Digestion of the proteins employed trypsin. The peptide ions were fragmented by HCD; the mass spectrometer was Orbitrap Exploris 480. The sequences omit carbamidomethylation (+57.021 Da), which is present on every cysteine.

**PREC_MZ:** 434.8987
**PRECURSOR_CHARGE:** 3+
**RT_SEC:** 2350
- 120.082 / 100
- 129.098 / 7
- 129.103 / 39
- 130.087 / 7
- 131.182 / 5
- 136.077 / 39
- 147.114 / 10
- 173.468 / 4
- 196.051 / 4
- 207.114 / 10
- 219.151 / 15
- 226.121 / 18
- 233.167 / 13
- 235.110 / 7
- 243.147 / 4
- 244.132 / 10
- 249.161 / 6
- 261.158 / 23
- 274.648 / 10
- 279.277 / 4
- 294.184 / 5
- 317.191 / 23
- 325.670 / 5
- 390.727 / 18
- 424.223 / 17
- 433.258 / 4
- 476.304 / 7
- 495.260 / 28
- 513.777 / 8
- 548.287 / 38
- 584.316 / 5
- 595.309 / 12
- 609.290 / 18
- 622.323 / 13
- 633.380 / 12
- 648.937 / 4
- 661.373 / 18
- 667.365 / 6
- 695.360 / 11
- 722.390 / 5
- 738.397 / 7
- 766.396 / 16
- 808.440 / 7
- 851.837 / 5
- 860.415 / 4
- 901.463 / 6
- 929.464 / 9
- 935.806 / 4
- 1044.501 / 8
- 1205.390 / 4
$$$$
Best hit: LYRDLFAYNK (prob. 99%)
PTMs: none; Error: -2.0 ppm; Explained intensity: 62%; Bond coverage: 9 of 9; Measured neutral mass: 1301.674 Da; Residues the ladder does not order: none
Peaks accounted for:
  120.082 imm(F)
  129.103 y1-H2O+
  130.087 y1-NH3+
  136.077 imm(Y)
  147.114 y1+
  207.114 internal AY-CO
  235.110 internal AY
  243.147 y2-H2O+
  244.132 y2-NH3+
  249.161 a2+
  261.158 y2+
  274.648 b4++
  424.223 y3+
  433.258 b3+
  495.260 y4+
  513.777 y8++
  548.287 b4+
  595.309 y9++
  633.380 a5+
  661.373 b5+
  808.440 b6+